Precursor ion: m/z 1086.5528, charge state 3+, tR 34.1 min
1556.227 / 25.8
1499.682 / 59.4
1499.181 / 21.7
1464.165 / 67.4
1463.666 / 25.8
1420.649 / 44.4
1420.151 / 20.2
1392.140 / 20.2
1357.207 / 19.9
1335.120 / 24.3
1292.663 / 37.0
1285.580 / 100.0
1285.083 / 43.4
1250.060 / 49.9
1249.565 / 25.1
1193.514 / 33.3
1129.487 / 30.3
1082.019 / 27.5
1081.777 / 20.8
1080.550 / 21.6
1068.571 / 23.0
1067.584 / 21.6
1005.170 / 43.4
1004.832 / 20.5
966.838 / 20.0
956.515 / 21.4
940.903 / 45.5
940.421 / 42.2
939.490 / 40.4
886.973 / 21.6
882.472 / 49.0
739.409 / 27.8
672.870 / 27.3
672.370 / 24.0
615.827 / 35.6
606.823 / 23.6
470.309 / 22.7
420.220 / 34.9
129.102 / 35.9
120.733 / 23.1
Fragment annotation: y23^2+ (1292.663), y25^3+ (966.838), y1-18 (129.102), precursor-18^3+ (1080.550)
Candidate peptides:
1) IMDWKTGKTIYERLGLEAPAHWDDNAVK - 0.60
Measured neutral mass: 3256.637 Da

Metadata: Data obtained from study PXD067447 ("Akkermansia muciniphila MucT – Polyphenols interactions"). The sample originates from Akkermansia muciniphila ATCC BAA-835. Sample conditions: strain: MucT (ATCC BAA-835); material: cells; medium: basal medium; treatment: vehicle control; time: 21 h. Digested with trypsin. Fragmentation: HCD; instrument: Orbitrap Exploris 480.